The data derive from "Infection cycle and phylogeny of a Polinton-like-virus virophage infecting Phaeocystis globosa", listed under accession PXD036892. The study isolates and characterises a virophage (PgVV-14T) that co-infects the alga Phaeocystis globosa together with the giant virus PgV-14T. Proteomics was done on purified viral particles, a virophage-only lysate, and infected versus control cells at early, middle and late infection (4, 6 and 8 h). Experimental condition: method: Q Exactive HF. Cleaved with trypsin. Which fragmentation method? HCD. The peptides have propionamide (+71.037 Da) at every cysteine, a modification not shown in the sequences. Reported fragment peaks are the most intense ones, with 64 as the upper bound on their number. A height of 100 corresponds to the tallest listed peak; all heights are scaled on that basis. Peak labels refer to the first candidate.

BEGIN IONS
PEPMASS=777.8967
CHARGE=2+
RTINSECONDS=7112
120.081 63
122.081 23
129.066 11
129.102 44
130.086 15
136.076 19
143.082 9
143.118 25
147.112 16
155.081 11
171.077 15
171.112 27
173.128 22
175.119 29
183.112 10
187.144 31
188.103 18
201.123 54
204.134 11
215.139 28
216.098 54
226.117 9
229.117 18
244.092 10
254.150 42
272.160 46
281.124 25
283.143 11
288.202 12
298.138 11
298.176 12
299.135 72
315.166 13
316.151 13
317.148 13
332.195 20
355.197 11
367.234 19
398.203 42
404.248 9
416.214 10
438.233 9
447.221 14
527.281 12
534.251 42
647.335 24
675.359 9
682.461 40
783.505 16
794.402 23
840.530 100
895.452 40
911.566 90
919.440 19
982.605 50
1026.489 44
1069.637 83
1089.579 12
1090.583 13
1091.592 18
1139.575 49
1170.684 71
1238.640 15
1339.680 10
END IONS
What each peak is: 147.112 (y1+) | 204.134 (y2+) | 332.195 (y3+) | 447.221 (y4+) | 534.251 (y5+) | 647.335 (y6+) | 794.402 (y7+) | 895.452 (y8+) | 1026.489 (y9+) | 1139.575 (y10+) | 1238.640 (y11+) | 1339.680 (y12+) | 216.098 (b2+) | 317.148 (b3+) | 416.214 (b4+) | 129.102 (y1-H2O+) | 130.086 (y1-NH3+) | 315.166 (y3-NH3+) | 299.135 (b3-H2O+) | 398.203 (b4-H2O+) | 188.103 (a2+) | 298.138 (int ISD-H2O) | 316.151 (int ISD) | 120.081 (imm. F)
Candidates:
- NTTVLMTFISDQGK - 99%
Mods: none | Molecular formula: C67H111N17O23S | Monoisotopic mass: 1553.7759 Da | Protein match: Ribosomal protein S18 (rps18, G9FI51) | Position in protein: 25-38 | Order not shown by the fragments: N1-T2
Apparently also in the isolation window: AVTLTSAAGTPLAILR, charge 2, m/z 777.97; its peaks: 171.112 (b2+) | 175.119 (y1+) | 272.160 (b3+) | 288.202 (y2+) | 682.461 (y6+) | 783.505 (y7+) | 840.530 (y8+) | 911.566 (y9+) | 982.605 (y10+) | 1069.637 (y11+) | 1170.684 (y12+)